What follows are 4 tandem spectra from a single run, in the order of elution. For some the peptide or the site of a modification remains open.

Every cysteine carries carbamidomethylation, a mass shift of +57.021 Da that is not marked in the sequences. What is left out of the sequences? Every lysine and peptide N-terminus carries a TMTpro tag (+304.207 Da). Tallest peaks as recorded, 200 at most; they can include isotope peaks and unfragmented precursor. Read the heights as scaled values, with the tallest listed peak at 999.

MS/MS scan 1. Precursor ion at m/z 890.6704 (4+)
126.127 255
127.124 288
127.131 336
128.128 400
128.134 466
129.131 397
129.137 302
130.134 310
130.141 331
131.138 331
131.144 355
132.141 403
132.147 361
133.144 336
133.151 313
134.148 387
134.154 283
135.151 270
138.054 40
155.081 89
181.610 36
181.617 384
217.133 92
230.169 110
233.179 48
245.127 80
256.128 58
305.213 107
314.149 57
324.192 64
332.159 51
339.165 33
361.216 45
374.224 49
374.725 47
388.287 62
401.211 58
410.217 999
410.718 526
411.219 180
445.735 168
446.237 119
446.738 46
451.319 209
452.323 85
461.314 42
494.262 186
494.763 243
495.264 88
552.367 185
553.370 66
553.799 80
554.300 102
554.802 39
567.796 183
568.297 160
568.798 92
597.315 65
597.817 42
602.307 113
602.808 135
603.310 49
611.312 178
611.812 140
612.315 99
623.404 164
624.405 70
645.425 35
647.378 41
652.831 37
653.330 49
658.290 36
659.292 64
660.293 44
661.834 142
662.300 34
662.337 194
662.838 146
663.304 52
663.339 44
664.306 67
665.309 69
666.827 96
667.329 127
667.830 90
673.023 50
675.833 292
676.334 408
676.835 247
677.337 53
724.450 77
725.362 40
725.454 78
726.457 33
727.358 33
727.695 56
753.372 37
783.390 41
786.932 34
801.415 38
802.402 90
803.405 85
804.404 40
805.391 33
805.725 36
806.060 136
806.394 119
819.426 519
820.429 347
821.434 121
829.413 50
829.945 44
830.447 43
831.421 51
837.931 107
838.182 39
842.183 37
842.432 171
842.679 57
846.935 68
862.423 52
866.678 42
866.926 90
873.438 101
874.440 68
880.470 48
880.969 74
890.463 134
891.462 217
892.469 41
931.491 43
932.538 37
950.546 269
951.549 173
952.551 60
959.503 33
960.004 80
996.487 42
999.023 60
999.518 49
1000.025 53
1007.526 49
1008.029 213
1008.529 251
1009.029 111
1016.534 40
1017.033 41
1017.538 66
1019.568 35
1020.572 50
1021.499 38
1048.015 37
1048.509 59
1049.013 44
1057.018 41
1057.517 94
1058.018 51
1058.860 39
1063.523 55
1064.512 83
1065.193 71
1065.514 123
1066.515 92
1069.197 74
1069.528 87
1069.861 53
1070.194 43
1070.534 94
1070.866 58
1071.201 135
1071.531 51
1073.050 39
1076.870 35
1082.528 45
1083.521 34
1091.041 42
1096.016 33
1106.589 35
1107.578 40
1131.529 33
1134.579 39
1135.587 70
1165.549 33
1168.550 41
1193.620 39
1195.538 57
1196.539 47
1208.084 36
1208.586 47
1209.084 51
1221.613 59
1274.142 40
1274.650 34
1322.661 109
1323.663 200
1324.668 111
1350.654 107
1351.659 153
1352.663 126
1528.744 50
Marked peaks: {"410.22": "b5++", "410.72": "b5++ iso1", "819.43": "b5+", "128.13": "tag reporter", "676.33": "b10++ iso1", "132.14": "tag reporter", "128.13": "tag reporter", "129.13": "tag reporter", "134.15": "tag reporter", "132.15": "tag reporter", "131.14": "tag reporter", "820.43": "b5+ iso1", "127.13": "tag reporter", "133.14": "tag reporter", "131.14": "tag reporter", "130.14": "tag reporter", "133.15": "tag reporter", "130.13": "tag reporter", "129.14": "tag reporter", "675.83": "b10++", "127.12": "tag reporter", "134.15": "tag reporter", "135.15": "tag reporter", "950.55": "y6+", "126.13": "tag reporter", "676.84": "b10++ iso2", "451.32": "y1+", "494.26": "b7++", "552.37": "y2+", "567.80": "b8++", "411.22": "b5++ iso2", "611.31": "b9++", "951.55": "y6+ iso1", "445.74": "b6++", "623.40": "y3+", "568.30": "b8++ iso1", "1351.66": "b10+ iso1", "611.81": "b9++ iso1", "602.81": "b9-H2O++ iso1", "667.33": "b10-H2O++ iso1", "1352.66": "b10+ iso2", "821.43": "b5+ iso2", "446.24": "b6++ iso1", "602.31": "b9-H2O++", "1322.66": "a10+", "1350.65": "b10+", "305.21": "tag ion", "873.44": "b6-NH3+", "612.32": "b9++ iso2", "666.83": "b10-H2O++", "217.13": "int. PF-CO", "568.80": "b8++ iso2", "802.40": "b5-NH3+", "667.83": "b10-H2O++ iso2", "155.08": "int. PG", "803.41": "b5-NH3+ iso1", "452.32": "y1+ iso1", "245.13": "int. PF", "724.45": "y4+", "624.41": "y3+ iso1", "874.44": "b6-NH3+ iso1", "553.37": "y2+ iso1", "324.19": "b3++", "952.55": "y6+ iso2", "1221.61": "b9+", "401.21": "b5-H2O++", "256.13": "int. PGT", "314.15": "int. PFS-H2O", "677.34": "b10++ iso3", "332.16": "int. PFS", "603.31": "b9-H2O++ iso2", "446.74": "b6++ iso2", "461.31": "b1+", "647.38": "b3+", "804.40": "b5-NH3+ iso2", "1193.62": "a9+", "1134.58": "b8+", "801.42": "b5-H2O+", "932.54": "y6-H2O+", "1106.59": "a8+", "1019.57": "y7-H3PO4+"}
Call: RGEGDAPFSEPGTTSTQRPS(ph)S(ph)PETATK [less likely] / RGEGDAPFSEPGTTS(ph)TQRPSS(ph)PETATK [less likely] / RGEGDAPFSEPGTTST(ph)QRPSS(ph)PETATK [less likely] / RGEGDAPFSEPGTT(ph)STQRPSS(ph)PETATK [less likely]
Localization is not certain.

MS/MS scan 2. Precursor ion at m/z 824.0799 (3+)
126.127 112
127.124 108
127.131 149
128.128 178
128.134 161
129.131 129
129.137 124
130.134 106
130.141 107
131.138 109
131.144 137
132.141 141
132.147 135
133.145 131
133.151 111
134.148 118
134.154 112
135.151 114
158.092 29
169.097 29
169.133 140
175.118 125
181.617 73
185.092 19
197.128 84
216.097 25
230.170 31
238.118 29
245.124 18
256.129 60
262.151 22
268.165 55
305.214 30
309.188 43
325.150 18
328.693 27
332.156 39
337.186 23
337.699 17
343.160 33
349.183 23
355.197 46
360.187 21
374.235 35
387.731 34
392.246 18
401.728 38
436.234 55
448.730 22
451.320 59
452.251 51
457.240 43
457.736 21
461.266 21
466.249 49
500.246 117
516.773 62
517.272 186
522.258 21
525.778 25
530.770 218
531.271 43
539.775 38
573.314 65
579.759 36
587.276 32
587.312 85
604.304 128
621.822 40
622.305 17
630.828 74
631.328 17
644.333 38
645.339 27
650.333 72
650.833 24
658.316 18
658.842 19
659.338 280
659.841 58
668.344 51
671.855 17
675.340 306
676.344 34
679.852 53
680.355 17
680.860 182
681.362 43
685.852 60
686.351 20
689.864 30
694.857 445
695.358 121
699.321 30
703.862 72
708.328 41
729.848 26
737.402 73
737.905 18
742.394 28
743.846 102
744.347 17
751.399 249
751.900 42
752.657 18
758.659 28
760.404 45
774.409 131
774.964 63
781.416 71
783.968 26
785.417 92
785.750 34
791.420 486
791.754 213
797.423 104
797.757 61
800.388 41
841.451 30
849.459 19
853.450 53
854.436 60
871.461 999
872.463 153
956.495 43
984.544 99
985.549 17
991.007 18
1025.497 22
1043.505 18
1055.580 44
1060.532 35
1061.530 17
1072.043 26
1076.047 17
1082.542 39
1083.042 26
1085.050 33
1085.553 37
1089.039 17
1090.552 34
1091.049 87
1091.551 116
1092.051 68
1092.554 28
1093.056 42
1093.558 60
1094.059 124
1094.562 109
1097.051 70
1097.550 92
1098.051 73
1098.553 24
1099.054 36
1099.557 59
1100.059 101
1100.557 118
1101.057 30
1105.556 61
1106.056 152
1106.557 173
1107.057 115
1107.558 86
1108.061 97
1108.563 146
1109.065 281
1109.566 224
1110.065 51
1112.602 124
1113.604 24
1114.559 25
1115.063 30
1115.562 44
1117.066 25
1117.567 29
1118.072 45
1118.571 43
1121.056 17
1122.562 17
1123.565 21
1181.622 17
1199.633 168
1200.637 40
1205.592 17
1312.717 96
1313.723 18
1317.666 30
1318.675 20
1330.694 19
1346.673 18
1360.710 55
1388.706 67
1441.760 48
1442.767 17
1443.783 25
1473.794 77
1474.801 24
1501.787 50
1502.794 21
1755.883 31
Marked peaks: {"871.46": "y9+", "791.42": "prec-H3PO4+++", "694.86": "b11-H3PO4++", "675.34": "y7+", "659.34": "b10-H3PO4++", "751.40": "b12-H3PO4++", "530.77": "b7-H3PO4++", "791.75": "prec-H3PO4+++ iso1", "517.27": "y5+", "128.13": "tag reporter", "1199.63": "y13+", "128.13": "tag reporter", "872.46": "y9+ iso1", "127.13": "tag reporter", "132.14": "tag reporter", "169.13": "int. PV-CO", "131.14": "tag reporter", "132.15": "tag reporter", "774.41": "y8+", "133.15": "tag reporter", "129.13": "tag reporter", "604.30": "y6+", "175.12": "y1+", "1112.60": "y12+", "129.14": "tag reporter", "695.36": "b11-H3PO4++ iso1", "134.15": "tag reporter", "500.25": "y5-NH3+", "135.15": "tag reporter", "126.13": "tag reporter", "134.15": "tag reporter", "133.15": "tag reporter", "131.14": "tag reporter", "127.12": "tag reporter", "130.14": "tag reporter", "130.13": "tag reporter", "743.85": "b11++", "984.54": "y10+", "1312.72": "y14+", "587.31": "b8-H3PO4++", "197.13": "int. PV", "630.83": "b9-H3PO4++", "1388.71": "b11-H3PO4+", "256.13": "int. ASP", "854.44": "y9-NH3+", "659.84": "b10-H3PO4++ iso1", "436.23": "y9++", "268.17": "int. PVA", "853.45": "y9-H2O+", "452.25": "int. PVASP", "1501.79": "b12-H3PO4+", "466.25": "b6-H3PO4++", "1441.76": "y15+", "355.20": "int. PVAS", "1055.58": "y11+", "956.50": "y19++", "531.27": "b7-H3PO4++ iso1", "309.19": "b3-H3PO4++", "751.90": "b12-H3PO4++ iso1", "800.39": "b12++", "708.33": "b10++", "1200.64": "y13+ iso1", "332.16": "y3-NH3+", "401.73": "b5-H3PO4++", "579.76": "b7++", "1060.53": "b7-H3PO4+", "676.34": "y7+ iso1", "343.16": "int. SPAS", "587.28": "y6-NH3+", "1755.88": "y18+", "305.21": "tag ion", "1317.67": "b10-H3PO4+", "699.32": "b10-H2O++", "158.09": "y1-NH3+", "238.12": "int. ASP-H2O", "169.10": "int. PA", "216.10": "int. SGA", "1443.78": "y15+ iso2", "1113.60": "y12+ iso1", "349.18": "y3+", "262.15": "y2+", "1502.79": "b12-H3PO4+ iso1", "461.27": "b2-H3PO4+", "1318.68": "b10-H3PO4+ iso1", "849.46": "b14-H3PO4++", "185.09": "int. SP", "991.01": "y20-H2O++", "245.12": "y2-NH3+", "658.32": "y7-NH3+", "1313.72": "y14+ iso1", "1061.53": "b7-H3PO4+ iso1", "985.55": "y10+ iso1", "744.35": "b11++ iso1", "1442.77": "y15+ iso1", "1181.62": "y13-H2O+", "337.70": "b4-H3PO4++", "631.33": "b9-H3PO4++ iso1"}
Call: S(ph)SRGQEEISGALPVASPASSR [highly likely] / SS(ph)RGQEEISGALPVASPASSR [less likely]
Localization is not certain.
Modified residues: phosphorylation on S1
Backbone bonds with an ion: 16 of 20

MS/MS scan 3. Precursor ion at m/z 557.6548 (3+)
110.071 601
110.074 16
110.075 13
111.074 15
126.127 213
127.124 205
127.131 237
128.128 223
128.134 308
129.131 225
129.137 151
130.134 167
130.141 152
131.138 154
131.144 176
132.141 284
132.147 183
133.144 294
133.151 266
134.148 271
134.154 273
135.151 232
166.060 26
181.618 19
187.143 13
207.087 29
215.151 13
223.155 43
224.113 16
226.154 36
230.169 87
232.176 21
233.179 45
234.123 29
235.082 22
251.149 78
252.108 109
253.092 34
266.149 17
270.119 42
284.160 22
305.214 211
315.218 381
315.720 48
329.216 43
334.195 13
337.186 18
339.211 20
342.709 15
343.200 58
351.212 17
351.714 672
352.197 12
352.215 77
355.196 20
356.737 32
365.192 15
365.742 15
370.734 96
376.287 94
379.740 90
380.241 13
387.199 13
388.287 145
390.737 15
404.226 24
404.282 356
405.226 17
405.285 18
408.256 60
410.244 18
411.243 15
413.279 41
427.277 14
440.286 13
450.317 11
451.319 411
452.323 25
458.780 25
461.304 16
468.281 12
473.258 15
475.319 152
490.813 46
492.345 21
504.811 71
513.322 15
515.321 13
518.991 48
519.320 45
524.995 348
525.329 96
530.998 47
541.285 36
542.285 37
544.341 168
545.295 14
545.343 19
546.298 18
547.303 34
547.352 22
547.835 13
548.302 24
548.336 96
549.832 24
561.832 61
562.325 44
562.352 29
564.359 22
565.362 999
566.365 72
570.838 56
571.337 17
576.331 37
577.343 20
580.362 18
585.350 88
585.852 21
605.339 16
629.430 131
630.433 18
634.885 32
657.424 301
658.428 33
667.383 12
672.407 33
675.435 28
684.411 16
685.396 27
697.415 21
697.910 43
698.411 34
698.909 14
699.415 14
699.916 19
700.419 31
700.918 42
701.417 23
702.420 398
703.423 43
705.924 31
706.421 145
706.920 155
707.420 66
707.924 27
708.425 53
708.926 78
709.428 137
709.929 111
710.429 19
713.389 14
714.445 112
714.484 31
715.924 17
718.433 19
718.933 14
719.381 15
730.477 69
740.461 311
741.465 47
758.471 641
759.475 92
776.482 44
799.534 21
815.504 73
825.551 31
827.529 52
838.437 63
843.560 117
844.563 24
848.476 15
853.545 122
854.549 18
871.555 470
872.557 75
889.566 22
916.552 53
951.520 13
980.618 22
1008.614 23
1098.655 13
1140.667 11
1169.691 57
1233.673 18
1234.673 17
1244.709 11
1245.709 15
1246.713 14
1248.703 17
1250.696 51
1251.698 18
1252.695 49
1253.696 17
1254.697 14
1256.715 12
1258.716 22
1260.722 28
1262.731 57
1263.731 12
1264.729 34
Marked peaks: {"565.36": "y2+", "351.71": "y3++", "758.47": "b5-H3PO4+", "110.07": "Imm-H", "871.56": "b6-H3PO4+", "451.32": "y1+", "702.42": "y3+", "404.28": "b1+", "525.00": "prec-H3PO4+++", "128.13": "tag reporter", "657.42": "b4-H3PO4+", "133.14": "tag reporter", "132.14": "tag reporter", "134.15": "tag reporter", "134.15": "tag reporter", "133.15": "tag reporter", "127.13": "tag reporter", "135.15": "tag reporter", "129.13": "tag reporter", "128.13": "tag reporter", "126.13": "tag reporter", "305.21": "tag ion", "127.12": "tag reporter", "132.15": "tag reporter", "131.14": "tag reporter", "544.34": "b3-H3PO4+", "130.13": "tag reporter", "131.14": "tag reporter", "475.32": "b2+", "130.14": "tag reporter", "129.14": "tag reporter", "252.11": "int. HN", "548.34": "y2-NH3+", "525.33": "prec-H3PO4+++ iso1", "376.29": "a1+", "759.48": "b5-H3PO4+ iso1", "585.35": "y8-H3PO4++", "251.15": "int. LH", "352.22": "y3++ iso1", "872.56": "b6-H3PO4+ iso1", "815.50": "y4+", "566.37": "y2+ iso1", "504.81": "b7-H3PO4++", "838.44": "b5-H2O+", "561.83": "b8-H3PO4++", "408.26": "y4++", "343.20": "y3-NH3++", "1169.69": "y8-H3PO4+", "916.55": "y5+", "223.16": "int. LH-CO", "703.42": "y3+ iso1", "658.43": "b4-H3PO4+ iso1", "685.40": "y3-NH3+", "452.32": "y1+ iso1", "458.78": "y5++", "549.83": "y7-H3PO4++", "1008.61": "b7-H3PO4+", "547.35": "y2-H2O+", "585.85": "y8-H3PO4++ iso1", "545.34": "b3-H3PO4+ iso1", "405.29": "b1+ iso1", "684.41": "y3-H2O+", "224.11": "int. HN-CO", "365.19": "int. LHN", "111.07": "Imm-H iso1", "515.32": "y6++", "1098.66": "y7-H3PO4+", "951.52": "b6-H2O+", "352.20": "int. TLH"}
Call: VAS(ph)LTLHNK [almost certain]
Modified residues: phosphorylation on S3
Backbone bonds with an ion: 8 of 8
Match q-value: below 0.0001

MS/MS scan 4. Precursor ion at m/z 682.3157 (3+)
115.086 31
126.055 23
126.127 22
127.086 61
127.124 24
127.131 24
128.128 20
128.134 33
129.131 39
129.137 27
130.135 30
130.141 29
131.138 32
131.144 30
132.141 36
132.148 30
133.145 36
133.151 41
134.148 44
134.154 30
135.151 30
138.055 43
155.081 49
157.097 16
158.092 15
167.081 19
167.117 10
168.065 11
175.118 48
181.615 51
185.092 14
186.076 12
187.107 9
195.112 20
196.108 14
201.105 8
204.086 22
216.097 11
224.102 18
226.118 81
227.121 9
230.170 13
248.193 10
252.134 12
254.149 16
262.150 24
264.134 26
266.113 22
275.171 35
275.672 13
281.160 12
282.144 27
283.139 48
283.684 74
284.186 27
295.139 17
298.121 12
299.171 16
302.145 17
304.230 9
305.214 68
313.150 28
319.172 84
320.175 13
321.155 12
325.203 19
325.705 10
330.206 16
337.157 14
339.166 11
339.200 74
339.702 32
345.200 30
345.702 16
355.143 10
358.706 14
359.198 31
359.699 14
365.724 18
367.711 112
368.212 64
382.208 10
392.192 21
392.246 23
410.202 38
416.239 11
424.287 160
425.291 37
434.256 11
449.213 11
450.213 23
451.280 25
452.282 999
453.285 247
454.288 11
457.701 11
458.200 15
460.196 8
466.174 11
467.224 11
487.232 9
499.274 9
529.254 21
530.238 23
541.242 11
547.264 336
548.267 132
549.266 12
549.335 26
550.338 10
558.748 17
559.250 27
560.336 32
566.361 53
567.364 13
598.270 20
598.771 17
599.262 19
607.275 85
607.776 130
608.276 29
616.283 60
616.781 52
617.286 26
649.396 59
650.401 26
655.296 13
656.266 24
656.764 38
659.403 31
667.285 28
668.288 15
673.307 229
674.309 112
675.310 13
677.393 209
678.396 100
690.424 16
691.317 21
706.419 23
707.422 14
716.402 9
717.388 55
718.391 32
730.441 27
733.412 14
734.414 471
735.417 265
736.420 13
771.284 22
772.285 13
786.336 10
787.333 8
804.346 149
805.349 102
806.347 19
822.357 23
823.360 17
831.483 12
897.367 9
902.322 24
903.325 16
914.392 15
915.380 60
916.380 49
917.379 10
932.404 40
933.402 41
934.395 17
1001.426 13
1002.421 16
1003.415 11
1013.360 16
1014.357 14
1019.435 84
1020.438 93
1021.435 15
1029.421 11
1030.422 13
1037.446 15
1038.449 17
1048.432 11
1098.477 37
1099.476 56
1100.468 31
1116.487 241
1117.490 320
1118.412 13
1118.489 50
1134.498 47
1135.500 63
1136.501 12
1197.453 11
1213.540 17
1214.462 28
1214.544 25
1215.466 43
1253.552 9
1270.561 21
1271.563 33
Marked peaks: {"452.28": "b1+", "734.41": "b4+", "547.26": "y5+", "1117.49": "y11-H3PO4+ iso1", "735.42": "b4+ iso1", "453.29": "b1+ iso1", "1116.49": "y11-H3PO4+", "673.31": "y7-H3PO4+", "677.39": "b3+", "424.29": "a1+", "804.35": "y8-H3PO4+", "548.27": "y5+ iso1", "674.31": "y7-H3PO4+ iso1", "805.35": "y8-H3PO4+ iso1", "678.40": "b3+ iso1", "1020.44": "y10-H3PO4+ iso1", "607.28": "y12-H3PO4++", "319.17": "y3+", "1019.44": "y10-H3PO4+", "226.12": "int. PQ", "305.21": "tag ion", "127.09": "int. GP-CO", "616.28": "y6-H3PO4+", "649.40": "a3+", "717.39": "b4-NH3+", "1118.49": "y11-H3PO4+ iso2", "155.08": "int. GP", "175.12": "y1+", "283.14": "int. PQG", "134.15": "tag reporter", "933.40": "y9-H3PO4+ iso1", "133.15": "tag reporter", "932.40": "y9-H3PO4+", "129.13": "tag reporter", "410.20": "int. PPSQ", "656.76": "y12++ iso1", "425.29": "a1+ iso1", "133.15": "tag reporter", "132.14": "tag reporter", "1271.56": "y13-H3PO4+ iso1", "128.13": "tag reporter", "131.14": "tag reporter", "718.39": "b4-NH3+ iso1", "131.14": "tag reporter", "135.15": "tag reporter", "132.15": "tag reporter", "130.14": "tag reporter", "134.15": "tag reporter", "130.14": "tag reporter", "313.15": "int. PSQ", "1214.46": "y11+", "129.14": "tag reporter", "282.14": "int. PPS", "264.13": "int. PPS-H2O", "549.34": "b2+", "650.40": "a3+ iso1", "617.29": "y6-H3PO4+ iso1", "262.15": "y2+", "902.32": "y8+", "656.27": "y12++", "127.13": "tag reporter", "127.12": "tag reporter", "530.24": "y5-NH3+", "450.21": "y4+", "706.42": "a4+", "126.13": "tag reporter", "771.28": "y7+", "1270.56": "y13-H3PO4+", "529.25": "y5-H2O+", "128.13": "tag reporter", "195.11": "int. PP", "167.08": "int. PS-H2O", "806.35": "y8-H3PO4+ iso2", "295.14": "int. PSQ-H2O", "302.15": "y3-NH3+", "558.75": "y11-H3PO4++", "1213.54": "y12-H3PO4+", "903.33": "y8+ iso1", "1013.36": "y9-NH3+", "157.10": "int. PS-CO", "1021.44": "y10-H3PO4+ iso2", "158.09": "y1-NH3+", "185.09": "int. PS", "337.16": "y7-H3PO4++", "1014.36": "y9-NH3+ iso1", "707.42": "a4+ iso1", "675.31": "y7-H3PO4+ iso2", "736.42": "b4+ iso2", "772.29": "y7+ iso1", "320.18": "y3+ iso1", "549.27": "y5+ iso2", "252.13": "int. GPP", "454.29": "b1+ iso2", "216.10": "int. SQ", "541.24": "int. PPSQM", "339.17": "int. GPPS", "550.34": "b2+ iso1", "167.12": "int. PP-CO", "716.40": "b4-H2O+", "227.12": "int. PQ iso1"}
Call: FPQGPPSQMGS(ph)PMGSR [almost certain]
Modified residues: phosphorylation on S11
Backbone bonds with an ion: 12 of 15
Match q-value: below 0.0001

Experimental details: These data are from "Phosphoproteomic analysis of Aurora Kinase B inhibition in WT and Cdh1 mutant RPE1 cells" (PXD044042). The biological material was derived from Homo sapiens. Urea lysis, reduction/alkylation, LysC/trypsin digestion, TMT16 labelling, pooling, Fe-NTA phosphopeptide enrichment, StageTip desalting; hrMS2 on Orbitrap Eclipse (flow-through fractionated by basic reverse phase for RTS-SPS-MS3). Sample details: strain: RPE1; material: cells; tmt mix: wild type and Cdh1 mutant, barasertib and untreated. Digestion: trypsin. MS/MS on Orbitrap Eclipse, fragmentation by HCD.